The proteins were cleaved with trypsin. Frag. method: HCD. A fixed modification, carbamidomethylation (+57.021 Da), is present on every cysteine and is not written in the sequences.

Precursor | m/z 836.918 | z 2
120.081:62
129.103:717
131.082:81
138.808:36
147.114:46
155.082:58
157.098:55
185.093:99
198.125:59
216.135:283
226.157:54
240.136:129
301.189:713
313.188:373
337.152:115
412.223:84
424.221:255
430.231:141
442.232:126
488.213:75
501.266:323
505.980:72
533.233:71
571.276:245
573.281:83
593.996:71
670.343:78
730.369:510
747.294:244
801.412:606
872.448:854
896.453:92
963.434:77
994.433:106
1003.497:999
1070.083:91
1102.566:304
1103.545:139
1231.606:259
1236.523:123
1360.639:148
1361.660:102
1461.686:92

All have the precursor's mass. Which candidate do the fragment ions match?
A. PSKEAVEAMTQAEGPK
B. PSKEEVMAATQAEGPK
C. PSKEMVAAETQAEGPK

Answer B: PSKEEVMAATQAEGPK.

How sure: confident, 99%
Fragment matches:
129.103 y(1)-H2O
147.114 y(1)
155.082 int(GP)
157.098 a(2)
185.093 b(2)
198.125 int(SK-H2O)
216.135 int(SK)
226.157 y(2)-H2O
301.189 y(3)
313.188 b(3)
412.223 y(4)-H2O
424.221 b(4)-H2O
430.231 y(4)
442.232 b(4)
501.266 y(5)
571.276 b(5)
670.343 b(6)
730.369 y(7)
801.412 y(8)
872.448 y(9)
1003.497 y(10)
1102.566 y(11)
1231.606 y(12)
1360.639 y(13)